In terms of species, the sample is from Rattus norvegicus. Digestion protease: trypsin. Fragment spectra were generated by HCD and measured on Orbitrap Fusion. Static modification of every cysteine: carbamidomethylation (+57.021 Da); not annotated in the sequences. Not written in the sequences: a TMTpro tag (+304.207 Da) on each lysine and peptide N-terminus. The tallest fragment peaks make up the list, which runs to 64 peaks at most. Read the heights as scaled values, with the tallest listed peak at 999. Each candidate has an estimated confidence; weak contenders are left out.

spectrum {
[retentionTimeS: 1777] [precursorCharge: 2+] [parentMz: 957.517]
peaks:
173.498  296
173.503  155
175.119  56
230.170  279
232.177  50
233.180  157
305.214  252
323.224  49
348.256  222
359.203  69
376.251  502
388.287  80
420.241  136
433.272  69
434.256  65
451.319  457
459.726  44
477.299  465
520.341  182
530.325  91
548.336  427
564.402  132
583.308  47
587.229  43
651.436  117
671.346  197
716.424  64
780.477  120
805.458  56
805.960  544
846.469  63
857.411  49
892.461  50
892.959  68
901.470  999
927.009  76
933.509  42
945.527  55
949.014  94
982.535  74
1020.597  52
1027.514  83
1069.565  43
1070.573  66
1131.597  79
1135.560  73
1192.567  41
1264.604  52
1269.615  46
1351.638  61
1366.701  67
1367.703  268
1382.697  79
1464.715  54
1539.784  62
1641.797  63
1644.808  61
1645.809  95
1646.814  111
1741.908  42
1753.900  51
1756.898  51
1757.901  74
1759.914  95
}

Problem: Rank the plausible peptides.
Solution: ATAPAESSDESIK (0.99)

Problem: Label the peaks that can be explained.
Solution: 305.214: tag ion, 348.256: a1, 376.251: b1, 451.319: y1, 477.299: b2, 520.341: a3, 530.325: b3-H2O, 548.336: b3, 564.402: y2, 587.229: internal PAESSD, 651.436: y3, 716.424: b5, 780.477: y4, 982.535: y6, 1069.565: y7, 1366.701: y10

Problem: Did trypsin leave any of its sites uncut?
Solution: Zero missed sites.

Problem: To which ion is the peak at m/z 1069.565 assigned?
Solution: m/z 1069.565 is y7: the last 7 residues (SSDESIK), charge 1+.

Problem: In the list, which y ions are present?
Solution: y1, y2, y3, y4, y6, y7 and y10.

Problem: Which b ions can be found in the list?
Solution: b1, b2, b3 and b5.